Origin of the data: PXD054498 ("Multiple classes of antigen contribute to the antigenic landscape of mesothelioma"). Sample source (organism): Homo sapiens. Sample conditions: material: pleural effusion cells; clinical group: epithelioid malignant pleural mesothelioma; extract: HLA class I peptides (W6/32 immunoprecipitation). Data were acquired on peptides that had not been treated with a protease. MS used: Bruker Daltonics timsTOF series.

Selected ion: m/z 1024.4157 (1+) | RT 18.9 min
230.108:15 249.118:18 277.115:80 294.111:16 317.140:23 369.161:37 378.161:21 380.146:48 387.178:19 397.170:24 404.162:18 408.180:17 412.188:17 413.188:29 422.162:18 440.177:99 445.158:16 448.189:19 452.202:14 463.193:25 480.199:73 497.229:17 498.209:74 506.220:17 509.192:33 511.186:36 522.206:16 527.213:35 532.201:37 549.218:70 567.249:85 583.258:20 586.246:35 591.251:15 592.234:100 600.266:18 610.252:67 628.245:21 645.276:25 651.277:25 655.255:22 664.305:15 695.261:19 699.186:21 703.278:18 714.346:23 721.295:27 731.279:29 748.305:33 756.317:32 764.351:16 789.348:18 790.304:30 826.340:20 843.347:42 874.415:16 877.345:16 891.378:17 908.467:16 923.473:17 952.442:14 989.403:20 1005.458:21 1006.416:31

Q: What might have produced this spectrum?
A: FEYSTQSY
Chance of being right: 0.99

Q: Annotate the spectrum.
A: 397.170 y3; 498.209 y4; 748.305 y6; 877.345 y7; 277.115 b2; 440.177 b3; 527.213 b4; 628.245 b5; 756.317 b6; 843.347 b7; 480.199 y4-H2O; 567.249 y5-H2O; 731.279 y6-NH3; 509.192 b4-H2O; 610.252 b5-H2O; 826.340 b7-NH3; 249.118 a2; 412.188 a3; 600.266 a5; 1006.416 prec-H2O; 230.108 TQ internal; 317.140 STQ internal; 380.146 EYS internal

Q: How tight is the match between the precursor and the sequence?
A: Calculated m/z 1024.4258 implies an error of -9.9 ppm.